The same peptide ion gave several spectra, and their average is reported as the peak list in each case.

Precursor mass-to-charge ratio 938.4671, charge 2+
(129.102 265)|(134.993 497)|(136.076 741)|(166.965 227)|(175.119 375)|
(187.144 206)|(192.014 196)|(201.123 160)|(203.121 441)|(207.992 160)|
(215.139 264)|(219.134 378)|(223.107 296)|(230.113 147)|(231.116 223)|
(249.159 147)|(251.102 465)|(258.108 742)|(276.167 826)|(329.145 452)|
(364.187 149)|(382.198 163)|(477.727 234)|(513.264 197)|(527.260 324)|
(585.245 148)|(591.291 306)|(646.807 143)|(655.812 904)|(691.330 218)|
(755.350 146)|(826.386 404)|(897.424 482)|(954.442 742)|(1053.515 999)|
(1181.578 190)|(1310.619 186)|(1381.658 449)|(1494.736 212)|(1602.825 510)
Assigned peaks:
136.08,imm Y
201.12,y2-H2O
219.13,y2
223.11,internal-YS-CO
230.11,internal-QE-CO
251.10,internal-YS
258.11,internal-QE
329.15,internal-QEA
364.19,y3-H2O
382.20,y3
477.73,b11++
527.26,b12++
585.25,b6
591.29,b13++
646.81,b14-H2O++
655.81,b14++
691.33,b15++
755.35,b8
826.39,b9
897.42,b10
954.44,b11
1053.52,b12
1181.58,b13
1310.62,b14
1381.66,b15
1494.74,b16
Match: AMTGHSLGAAGVQEAIYSL
Assignment confidence: 99%
Modifications: none | Molecular formula: C81H130N22O27S | Share of listed intensity explained: 68% | Cleavages seen: 11 of 18 | Order not fixed by the main ion series: A1-S6, L7-G8, S18-L19

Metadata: Sampled organism(s): Escherichia coli. Fragment ions were generated by HCD.